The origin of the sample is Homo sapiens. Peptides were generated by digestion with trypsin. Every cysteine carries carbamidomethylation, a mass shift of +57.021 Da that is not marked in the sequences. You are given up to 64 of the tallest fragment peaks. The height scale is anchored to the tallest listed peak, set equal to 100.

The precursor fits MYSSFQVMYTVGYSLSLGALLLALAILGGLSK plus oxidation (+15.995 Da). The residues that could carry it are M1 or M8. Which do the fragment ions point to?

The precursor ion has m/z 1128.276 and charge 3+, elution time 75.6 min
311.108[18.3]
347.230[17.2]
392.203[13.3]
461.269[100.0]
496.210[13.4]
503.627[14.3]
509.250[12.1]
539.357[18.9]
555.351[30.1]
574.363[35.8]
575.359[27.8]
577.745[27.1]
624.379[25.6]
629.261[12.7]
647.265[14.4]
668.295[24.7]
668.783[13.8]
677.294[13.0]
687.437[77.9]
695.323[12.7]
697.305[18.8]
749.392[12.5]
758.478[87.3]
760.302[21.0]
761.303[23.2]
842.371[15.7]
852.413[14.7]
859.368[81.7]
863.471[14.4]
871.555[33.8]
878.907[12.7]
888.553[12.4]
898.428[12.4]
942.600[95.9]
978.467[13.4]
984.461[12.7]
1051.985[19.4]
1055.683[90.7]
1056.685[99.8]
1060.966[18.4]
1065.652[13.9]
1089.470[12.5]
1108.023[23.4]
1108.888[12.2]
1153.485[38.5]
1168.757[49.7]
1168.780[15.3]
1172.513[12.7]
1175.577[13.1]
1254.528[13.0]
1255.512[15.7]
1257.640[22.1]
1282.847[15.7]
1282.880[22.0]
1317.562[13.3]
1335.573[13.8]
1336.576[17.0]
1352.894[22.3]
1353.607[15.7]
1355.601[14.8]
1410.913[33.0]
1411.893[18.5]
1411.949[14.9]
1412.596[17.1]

Take b2+ at 311.108, b6+ at 760.302 and b7+ at 859.368: this evidence fits M1 and not M8. The site is M1: M[Oxidation]YSSFQVMYTVGYSLSLGALLLALAILGGLSK.

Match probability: 99%
Peak annotations: 347.230 [y3+ +LSK]; 461.269 [y5+ +GG]; 574.363 [y6+ +L]; 687.437 [y7+ +I]; 758.478 [y8+ +A]; 871.555 [y9+ +L]; 942.600 [y10+ +A]; 1055.683 [y11+ +L]; 1168.757 [y12+ +L]; 1352.894 [y14+ +AL]; 311.108 [b2+ +M[Oxidation]Y]; 760.302 [b6+]; 859.368 [b7+ +V]; 1153.485 [b9+ +MY]; 1254.528 [b10+ +T]; 1353.607 [b11+ +V]; 1089.470 [b9-CH4SO+]; 1335.573 [b11-H2O+]; 1336.576 [b11-NH3+]; 1056.685 [y11+ M+1]